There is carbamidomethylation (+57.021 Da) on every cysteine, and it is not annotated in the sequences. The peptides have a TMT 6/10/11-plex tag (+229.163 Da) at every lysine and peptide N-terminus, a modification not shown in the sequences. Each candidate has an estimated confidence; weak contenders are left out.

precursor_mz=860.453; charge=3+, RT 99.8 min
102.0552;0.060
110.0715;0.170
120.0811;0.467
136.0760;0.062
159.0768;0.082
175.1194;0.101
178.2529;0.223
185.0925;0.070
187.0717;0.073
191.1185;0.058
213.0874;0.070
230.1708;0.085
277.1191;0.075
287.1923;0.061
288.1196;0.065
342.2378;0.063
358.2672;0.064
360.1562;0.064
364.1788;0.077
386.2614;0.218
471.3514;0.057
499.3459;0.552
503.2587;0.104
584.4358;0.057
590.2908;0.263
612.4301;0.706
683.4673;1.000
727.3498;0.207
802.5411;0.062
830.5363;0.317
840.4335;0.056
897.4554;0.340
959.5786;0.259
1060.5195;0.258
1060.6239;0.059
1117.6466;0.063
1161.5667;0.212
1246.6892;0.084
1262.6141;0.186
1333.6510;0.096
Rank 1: GVLIAFETGEATTYGLHSAQER, probability 0.99
Formula: C111[13C]4H180N29[15N]O37
Calculated monoisotopic mass: 2578.3230 Da
Matched intensity: 92%
Cleavages seen: 19 of 21
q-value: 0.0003
Source protein: Large ribosomal subunit assembly factor BipA (bipA, B8FWE0)
Neutral mass: 2578.337 Da
Order taken from the database: A19-E21
Interpreted peaks:
mz,ion
175.1194,y1
503.2587,y4
590.2908,y5
727.3498,y6
364.1788,y6++
840.4335,y7
897.4554,y8
1060.5195,y9
1161.5667,y10
1262.6141,y11
1333.6510,y12
287.1923,b1
386.2614,b2
499.3459,b3
612.4301,b4
683.4673,b5
830.5363,b6
959.5786,b7
1060.6239,b8
1117.6466,b9
1246.6892,b10
358.2672,a2
471.3514,a3
584.4358,a4
802.5411,a6
159.0768,internal TG
187.0717,internal GE
277.1191,internal FE
288.1196,internal ETG
102.0552,imm E
110.0715,imm H
120.0811,imm F
136.0760,imm Y
230.1708,tag ion

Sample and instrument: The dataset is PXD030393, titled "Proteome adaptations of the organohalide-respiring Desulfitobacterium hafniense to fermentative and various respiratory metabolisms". Taxon: Desulfitobacterium hafniense DCB-2. Sample details: strain: DCB-2; material: cells; extract: OFF-Gel peptide fraction; fraction: 03. Proteins were proteolysed with trypsin. Precursors were fragmented using HCD; instrument: Orbitrap Fusion Lumos.